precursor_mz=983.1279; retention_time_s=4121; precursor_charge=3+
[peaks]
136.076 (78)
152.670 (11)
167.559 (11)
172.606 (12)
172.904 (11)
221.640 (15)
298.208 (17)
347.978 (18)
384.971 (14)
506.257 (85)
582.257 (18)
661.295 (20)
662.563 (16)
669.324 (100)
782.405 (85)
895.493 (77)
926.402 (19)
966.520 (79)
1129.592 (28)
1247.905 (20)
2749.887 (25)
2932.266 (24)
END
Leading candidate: WGSTYSVSVVETDYDQYALLYSQGSK at M+1, probability 60%
Ion assignments: 669.324 = y6; 782.405 = y7; 506.257 = y5; 966.520 = y9; 136.076 = imm. Y; 895.493 = y8; 1129.592 = y10

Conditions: The material is from Homo sapiens. Ion dissociation was performed by HCD.